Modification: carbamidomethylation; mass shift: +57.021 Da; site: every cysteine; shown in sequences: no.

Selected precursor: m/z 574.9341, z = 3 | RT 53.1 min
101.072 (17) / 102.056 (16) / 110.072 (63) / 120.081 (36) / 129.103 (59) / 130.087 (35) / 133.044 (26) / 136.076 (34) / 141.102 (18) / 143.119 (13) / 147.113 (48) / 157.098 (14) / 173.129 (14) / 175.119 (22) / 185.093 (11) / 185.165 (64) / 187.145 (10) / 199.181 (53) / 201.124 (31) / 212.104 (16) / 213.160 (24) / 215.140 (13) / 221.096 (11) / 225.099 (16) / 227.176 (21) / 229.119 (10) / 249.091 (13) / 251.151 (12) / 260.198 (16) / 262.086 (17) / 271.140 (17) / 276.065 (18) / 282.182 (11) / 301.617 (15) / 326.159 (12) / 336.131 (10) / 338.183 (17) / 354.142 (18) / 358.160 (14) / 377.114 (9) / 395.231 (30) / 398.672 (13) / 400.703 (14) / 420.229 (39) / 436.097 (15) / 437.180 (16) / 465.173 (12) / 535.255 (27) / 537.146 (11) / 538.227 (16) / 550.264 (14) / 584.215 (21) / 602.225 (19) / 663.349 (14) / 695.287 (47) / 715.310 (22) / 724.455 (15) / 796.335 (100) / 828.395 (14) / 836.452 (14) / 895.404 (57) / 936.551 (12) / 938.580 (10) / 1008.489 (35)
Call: M(ox)TESHLLVTCDCLK
Confidence: confident
Mods: oxidation on M1
Theoretical neutral mass: 1721.7787 Da
Cleavages seen: 10 of 13
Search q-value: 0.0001
Observed mass: 1721.780 Da
Order not shown by the fragments: M1-T2, E3-H5
Peak labels:
101.072 (17) [?] / 102.056 (16) [imm(E)] / 110.072 (63) [imm(H)] / 120.081 (36) [?] / 129.103 (59) [y1-H2O] / 130.087 (35) [y1-NH3] / 133.044 (26) [imm(C(cam))] / 136.076 (34) [?] / 141.102 (18) [?] / 143.119 (13) [?] / 147.113 (48) [y1] / 157.098 (14) [?] / 173.129 (14) [internal VT-CO] / 175.119 (22) [?] / 185.093 (11) [b2-CH4SO] / 185.165 (64) [internal LV-CO] / 187.145 (10) [?] / 199.181 (53) [internal LL-CO] / 201.124 (31) [internal VT] / 212.104 (16) [?] / 213.160 (24) [internal LV] / 215.140 (13) [?] / 221.096 (11) [a2] / 225.099 (16) [internal SH] / 227.176 (21) [internal LL] / 229.119 (10) [?] / 249.091 (13) [b2] / 251.151 (12) [internal HL] / 260.198 (16) [y2] / 262.086 (17) [internal TC] / 271.140 (17) [?] / 276.065 (18) [internal CD] / 282.182 (11) [?] / 301.617 (15) [b5^2+] / 326.159 (12) [?] / 336.131 (10) [internal ESH-H2O] / 338.183 (17) [internal SHL] / 354.142 (18) [internal ESH] / 358.160 (14) [b6^2+] / 377.114 (9) [internal TCD] / 395.231 (30) [?] / 398.672 (13) [y6^2+] / 400.703 (14) [?] / 420.229 (39) [y3] / 436.097 (15) [internal CDC] / 437.180 (16) [?] / 465.173 (12) [?] / 535.255 (27) [y4] / 537.146 (11) [internal TCDC] / 538.227 (16) [b5-CH4SO] / 550.264 (14) [?] / 584.215 (21) [b5-H2O] / 602.225 (19) [b5] / 663.349 (14) [?] / 695.287 (47) [y5] / 715.310 (22) [b6] / 724.455 (15) [?] / 796.335 (100) [y6] / 828.395 (14) [b7] / 836.452 (14) [?] / 895.404 (57) [y7] / 936.551 (12) [?] / 938.580 (10) [?] / 1008.489 (35) [y8]

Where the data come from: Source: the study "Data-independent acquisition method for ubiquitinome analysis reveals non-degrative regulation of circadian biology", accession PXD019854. The sample material stems from Homo sapiens. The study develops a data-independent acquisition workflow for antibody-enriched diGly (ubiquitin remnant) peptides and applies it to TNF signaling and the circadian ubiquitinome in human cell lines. For digestion, trypsin was used. Mass spectrometer Q Exactive, fragmentation HCD.